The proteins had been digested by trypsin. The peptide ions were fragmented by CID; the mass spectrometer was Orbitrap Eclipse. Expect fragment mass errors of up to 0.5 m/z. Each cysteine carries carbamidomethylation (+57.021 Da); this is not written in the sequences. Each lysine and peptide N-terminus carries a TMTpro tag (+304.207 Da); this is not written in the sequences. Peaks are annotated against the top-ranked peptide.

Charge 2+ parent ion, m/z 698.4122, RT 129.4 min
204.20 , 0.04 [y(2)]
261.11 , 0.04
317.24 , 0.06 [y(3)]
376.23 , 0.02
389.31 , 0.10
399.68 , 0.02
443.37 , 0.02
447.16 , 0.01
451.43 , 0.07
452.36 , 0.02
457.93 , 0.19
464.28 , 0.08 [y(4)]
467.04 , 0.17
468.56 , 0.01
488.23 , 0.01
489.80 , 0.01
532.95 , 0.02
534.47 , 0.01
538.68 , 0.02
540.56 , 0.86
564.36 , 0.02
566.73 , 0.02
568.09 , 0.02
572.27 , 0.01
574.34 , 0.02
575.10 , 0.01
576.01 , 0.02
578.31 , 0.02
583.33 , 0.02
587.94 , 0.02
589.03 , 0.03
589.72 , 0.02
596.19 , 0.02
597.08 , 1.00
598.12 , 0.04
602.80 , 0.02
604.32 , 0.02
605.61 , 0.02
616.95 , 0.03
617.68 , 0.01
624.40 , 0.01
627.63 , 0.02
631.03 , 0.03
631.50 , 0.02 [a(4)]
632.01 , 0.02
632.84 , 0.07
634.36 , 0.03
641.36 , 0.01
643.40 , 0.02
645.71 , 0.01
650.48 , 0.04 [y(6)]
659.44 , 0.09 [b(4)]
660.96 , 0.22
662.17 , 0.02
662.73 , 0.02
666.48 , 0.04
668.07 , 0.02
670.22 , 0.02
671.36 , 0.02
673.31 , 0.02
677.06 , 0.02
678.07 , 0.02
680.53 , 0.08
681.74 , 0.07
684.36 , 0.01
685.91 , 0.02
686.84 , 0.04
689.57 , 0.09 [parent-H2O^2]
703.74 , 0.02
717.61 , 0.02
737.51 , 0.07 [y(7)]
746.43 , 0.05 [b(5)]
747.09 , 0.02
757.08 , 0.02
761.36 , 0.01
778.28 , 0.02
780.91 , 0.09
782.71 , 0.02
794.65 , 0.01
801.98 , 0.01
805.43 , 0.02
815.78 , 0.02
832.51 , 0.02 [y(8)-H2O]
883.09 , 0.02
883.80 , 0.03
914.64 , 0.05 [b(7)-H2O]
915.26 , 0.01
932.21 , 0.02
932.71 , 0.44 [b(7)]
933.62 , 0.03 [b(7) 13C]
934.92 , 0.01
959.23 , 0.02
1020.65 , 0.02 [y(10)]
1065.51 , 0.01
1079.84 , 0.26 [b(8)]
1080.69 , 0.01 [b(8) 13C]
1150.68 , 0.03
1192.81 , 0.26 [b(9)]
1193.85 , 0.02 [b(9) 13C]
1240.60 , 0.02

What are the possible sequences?
ALGISSVFLQG - 99%

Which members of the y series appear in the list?
y2, y3, y4, y6, y7 and y10.

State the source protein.
Phakinin (Bfsp2, Q6NVD9), residues 78 to 88.

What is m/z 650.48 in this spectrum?
The peak at m/z 650.48 belongs to y(6), i.e. the last 6 residues (SVFLQG), charge 1+.